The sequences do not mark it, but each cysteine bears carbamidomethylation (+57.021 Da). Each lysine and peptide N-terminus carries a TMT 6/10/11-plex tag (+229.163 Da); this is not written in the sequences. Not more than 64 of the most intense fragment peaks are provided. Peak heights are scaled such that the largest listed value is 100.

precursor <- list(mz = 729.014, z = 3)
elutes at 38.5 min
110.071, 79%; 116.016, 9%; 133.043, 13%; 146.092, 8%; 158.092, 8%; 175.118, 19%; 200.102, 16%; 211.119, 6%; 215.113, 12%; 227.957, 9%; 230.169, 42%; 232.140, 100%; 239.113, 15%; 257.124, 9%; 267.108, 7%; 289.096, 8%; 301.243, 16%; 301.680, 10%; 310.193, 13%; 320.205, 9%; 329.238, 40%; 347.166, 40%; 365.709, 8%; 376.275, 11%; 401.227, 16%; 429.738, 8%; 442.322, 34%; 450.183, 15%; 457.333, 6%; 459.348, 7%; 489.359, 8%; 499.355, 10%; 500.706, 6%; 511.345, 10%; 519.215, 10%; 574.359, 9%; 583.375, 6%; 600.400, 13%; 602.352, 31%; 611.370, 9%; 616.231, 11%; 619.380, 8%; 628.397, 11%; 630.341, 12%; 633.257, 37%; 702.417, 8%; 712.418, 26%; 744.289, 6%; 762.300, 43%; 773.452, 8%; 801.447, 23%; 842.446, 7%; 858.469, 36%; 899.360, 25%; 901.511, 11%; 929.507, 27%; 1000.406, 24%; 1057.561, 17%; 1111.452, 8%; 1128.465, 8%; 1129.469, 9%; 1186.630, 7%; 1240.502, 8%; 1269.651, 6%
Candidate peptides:
1. VLCQAGAQQTHENGDDGR - near certain, 99%
PTMs: only the fixed ones; Molecular formula: C84[13C]4H142N29[15N]O33S; Backbone bonds with an ion: 15 of 17; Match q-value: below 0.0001; Protein: Dystrophin, isoforms A/C/F/G/H (Dys, Q9VDW6); Organism: Drosophila melanogaster; Precursor neutral mass: 2184.020 Da; Order not shown by the fragments: Q4-A5, G14-D15
Labelled peaks:
* 110.071 = imm(H)
* 133.043 = imm(C(cam))
* 158.092 = y1-NH3
* 175.118 = y1
* 200.102 = int(QA)
* 211.119 = int(TH-CO)
* 215.113 = y2-NH3
* 230.169 = cleaved tag
* 232.140 = y2
* 239.113 = int(TH)
* 257.124 = int(QQ)
* 267.108 = int(HE)
* 289.096 = int(CQ)
* 301.243 = a1
* 329.238 = b1
* 347.166 = y3
* 442.322 = b2
* 450.183 = y8^2
* 500.706 = y9^2
* 519.215 = y5
* 574.359 = a3
* 602.352 = b3
* 616.231 = y6-NH3
* 633.257 = y6
* 744.289 = y7-H2O
* 762.300 = y7
* 773.452 = a5
* 801.447 = b5
* 858.469 = b6
* 899.360 = y8
* 901.511 = a7
* 929.507 = b7
* 1000.406 = y9
* 1057.561 = b8
* 1128.465 = y10
* 1129.469 = y10 isotope
* 1269.651 = b10-NH3

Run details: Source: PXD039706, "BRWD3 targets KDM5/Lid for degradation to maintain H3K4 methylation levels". Taxon: Drosophila melanogaster. Sample conditions: material: embryos; time: 18-24 h after egg laying; extract: anti-HA immunoprecipitation; mixed conditions: BRWD3-HA IP and Oregon-R control IP, 3 replicates each. Digestion protease: trypsin. Recorded with HCD fragmentation (instrument: Orbitrap Fusion).